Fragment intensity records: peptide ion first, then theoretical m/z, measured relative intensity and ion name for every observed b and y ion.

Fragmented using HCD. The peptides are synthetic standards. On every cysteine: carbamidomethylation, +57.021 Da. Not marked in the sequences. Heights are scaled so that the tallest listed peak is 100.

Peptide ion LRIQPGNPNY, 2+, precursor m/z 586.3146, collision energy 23
<pre>
(182.081 | 9) = y1
(270.192 | 2) = b2
(296.124 | 2) = y2
(383.277 | 2) = b3
(390.230 | 9) = b7++
(393.177 | 57) = y3
(438.756 | 4) = b8++
(495.778 | 15) = b9++
(507.220 | 2) = y4
(511.335 | 56) = b4
(608.388 | 1) = b5
(661.294 | 44) = y6
(665.409 | 5) = b6
(779.452 | 100) = b7
(789.353 | 1) = y7
(902.437 | 2) = y8
(990.548 | 10) = b9
</pre>

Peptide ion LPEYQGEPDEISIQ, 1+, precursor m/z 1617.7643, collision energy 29
<pre>
(147.076 | 3) = y1
(211.144 | 2) = b2
(260.160 | 2) = y2
(340.187 | 6) = b3
(347.193 | 2) = y3
(460.277 | 3) = y4
(503.250 | 7) = b4
(589.319 | 1) = y5
(631.309 | 27) = b5
(688.330 | 9) = b6
(801.399 | 74) = y7
(817.373 | 100) = b7
(914.425 | 4) = b8
(930.441 | 5) = y8
(987.463 | 12) = y9
(1029.452 | 21) = b9
(1115.521 | 7) = y10
(1158.495 | 45) = b10
(1271.579 | 52) = b11
(1278.585 | 5) = y11
(1358.611 | 16) = b12
(1407.627 | 1) = y12
(1471.695 | 21) = b13
(1504.680 | 7) = y13
</pre>

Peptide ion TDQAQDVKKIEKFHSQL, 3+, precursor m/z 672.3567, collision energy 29
<pre>
(132.102 | 7) = y1
(217.082 | 47) = b2
(260.160 | 5) = y2
(345.140 | 24) = b3
(347.193 | 8) = y3
(416.178 | 12) = b4
(484.251 | 10) = y4
(564.306 | 8) = b10++
(565.322 | 9) = y9++
(628.828 | 5) = b11++
(631.320 | 11) = y5
(659.263 | 5) = b6
(678.904 | 12) = y11++
(736.417 | 18) = y12++
(759.415 | 9) = y6
(800.446 | 39) = y13++
(834.939 | 26) = b14++
(835.965 | 100) = y14++
(878.455 | 22) = b15++
(888.457 | 18) = y7
(899.994 | 49) = y15++
(957.508 | 24) = y16++
(1001.541 | 15) = y8
(1127.605 | 7) = b10
(1129.636 | 10) = y9
(1257.731 | 7) = y10
</pre>

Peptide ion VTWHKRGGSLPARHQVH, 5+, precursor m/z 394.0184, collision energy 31
<pre>
(156.077 | 100) = y1
(201.123 | 5) = b2
(255.145 | 10) = y2
(260.635 | 1) = y4++
(282.156 | 13) = y7+++
(289.165 | 1) = b7+++
(308.172 | 1) = b8+++
(338.686 | 2) = y5++
(374.204 | 10) = y6++
(383.204 | 2) = y3
(422.730 | 41) = y7++
(433.243 | 5) = b7++
(438.909 | 4) = y12+++
(461.754 | 3) = b8++
(479.272 | 2) = y8++
(481.608 | 18) = y13+++
(505.270 | 13) = b9++
(520.263 | 2) = y4
(522.789 | 1) = y9++
(527.294 | 56) = y14+++
(528.627 | 3) = b14+++
(561.812 | 2) = b10++
(579.810 | 2) = y11++
(589.320 | 7) = y15+++
(676.364 | 1) = y5
(721.908 | 2) = y13++
(747.401 | 3) = y6
(792.437 | 2) = b14++
(844.454 | 3) = y7
(922.501 | 1) = b8
</pre>

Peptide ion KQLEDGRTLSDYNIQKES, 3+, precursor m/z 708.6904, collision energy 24
<pre>
(235.092 | 8) = y2
(257.161 | 11) = b2
(363.187 | 37) = y3
(370.245 | 5) = b3
(491.246 | 12) = y4
(499.287 | 7) = b4
(521.288 | 4) = b9++
(604.330 | 3) = y5
(614.314 | 23) = b5
(622.318 | 35) = b11++
(703.849 | 11) = b12++
(755.878 | 37) = y13++
(760.871 | 49) = b13++
(813.392 | 19) = y14++
(817.413 | 60) = b14++
(877.913 | 17) = y15++
(881.436 | 100) = y7
(881.442 | 100) = b15++
(934.455 | 47) = y16++
(945.489 | 25) = b16++
(998.485 | 57) = y17++
</pre>

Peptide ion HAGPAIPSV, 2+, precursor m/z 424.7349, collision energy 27
<pre>
(118.086 | 32) = y1
(205.118 | 19) = y2
(209.103 | 23) = b2
(266.125 | 8) = b3
(302.171 | 100) = y3
(434.215 | 25) = b5
(547.299 | 44) = b6
</pre>

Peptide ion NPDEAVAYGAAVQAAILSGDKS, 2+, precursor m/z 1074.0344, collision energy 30
<pre>
(212.103 | 22) = b2
(234.145 | 20) = y2
(327.130 | 9) = b3
(349.172 | 12) = y3
(406.193 | 32) = y4
(456.173 | 50) = b4
(493.225 | 100) = y5
(527.210 | 95) = b5
(606.309 | 97) = y6
(626.278 | 83) = b6
(697.315 | 62) = b7
(719.393 | 21) = y7
(790.430 | 14) = y8
(860.378 | 19) = b8
(861.468 | 20) = y9
(989.526 | 47) = y10
(1159.632 | 16) = y12
(1230.669 | 13) = y13
(1287.690 | 42) = y14
(1450.754 | 30) = y15
(1521.791 | 26) = y16
</pre>

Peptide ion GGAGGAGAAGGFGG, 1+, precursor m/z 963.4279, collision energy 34
<pre>
(115.050 | 5) = b2
(133.061 | 7) = y2
(186.087 | 66) = b3
(243.109 | 88) = b4
(280.129 | 68) = y3
(300.130 | 60) = b5
(337.151 | 22) = y4
(371.167 | 100) = b6
(394.172 | 37) = y5
(428.189 | 59) = b7
(465.209 | 55) = y6
(499.226 | 92) = b8
(536.246 | 18) = y7
(570.263 | 37) = b9
(593.268 | 18) = y8
(627.284 | 16) = b10
(664.305 | 8) = y9
(684.306 | 16) = b11
(721.326 | 5) = y10
(778.348 | 7) = y11
(831.374 | 11) = b12
(888.396 | 3) = b13
</pre>

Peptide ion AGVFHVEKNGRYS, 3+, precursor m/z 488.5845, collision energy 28
<pre>
(106.050 | 12) = y1
(129.066 | 10) = b2
(228.134 | 10) = b3
(298.643 | 3) = y5++
(362.690 | 6) = y6++
(375.203 | 1) = b4
(427.212 | 5) = y7++
(434.737 | 3) = b8++
(476.746 | 11) = y8++
(482.236 | 12) = y4
(491.759 | 3) = b9++
(512.262 | 3) = b5
(545.275 | 58) = y9++
(596.279 | 20) = y5
(611.330 | 4) = b6
(618.810 | 100) = y10++
(668.344 | 42) = y11++
(696.855 | 98) = y12++
(724.374 | 7) = y6
(740.373 | 5) = b7
(853.416 | 10) = y7
(952.485 | 10) = y8
</pre>

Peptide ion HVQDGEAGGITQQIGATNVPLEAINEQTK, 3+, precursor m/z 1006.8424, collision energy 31
<pre>
(147.113 | 9) = y1
(237.135 | 12) = b2
(248.160 | 5) = y2
(426.186 | 8) = b9++
(480.220 | 7) = b4
(505.262 | 8) = y4
(533.252 | 14) = b11++
(571.806 | 24) = y10++
(619.305 | 20) = y5
(661.310 | 18) = b13++
(666.284 | 10) = b6
(717.852 | 10) = b14++
(732.389 | 9) = y6
(737.321 | 21) = b7
(803.426 | 19) = y7
(851.364 | 24) = b9
(932.468 | 17) = y8
(938.961 | 12) = b19++
(964.448 | 48) = b10
(1045.552 | 7) = y9
(1065.496 | 12) = b11
(1142.605 | 100) = y10
(1193.555 | 10) = b12
(1241.643 | 8) = y24++
(1321.613 | 16) = b13
(1434.697 | 13) = b14
(1456.764 | 11) = y13
(1584.823 | 14) = y15
</pre>

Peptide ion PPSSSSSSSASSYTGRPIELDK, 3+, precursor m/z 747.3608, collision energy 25
<pre>
(147.113 | 86) = y1
(195.113 | 12) = b2
(262.140 | 70) = y2
(282.145 | 14) = b3
(369.177 | 8) = b4
(375.224 | 51) = y3
(456.209 | 9) = b5
(504.266 | 17) = y4
(514.790 | 16) = y9++
(543.241 | 10) = b6
(596.322 | 13) = y10++
(639.838 | 9) = y11++
(683.354 | 18) = y12++
(714.403 | 26) = y6
(718.873 | 12) = y13++
(762.389 | 12) = y14++
(763.840 | 46) = b16++
(804.337 | 9) = b9
(805.905 | 11) = y15++
(849.421 | 16) = y16++
(868.908 | 23) = b18++
(875.374 | 11) = b10
(892.937 | 31) = y17++
(927.526 | 15) = y8
(933.429 | 72) = b19++
(936.453 | 17) = y18++
(962.406 | 12) = b11
(979.969 | 27) = y19++
(989.971 | 56) = b20++
(1023.485 | 61) = y20++
(1028.573 | 16) = y9
(1047.485 | 100) = b21++
(1072.011 | 58) = y21++
(1278.669 | 8) = y11
</pre>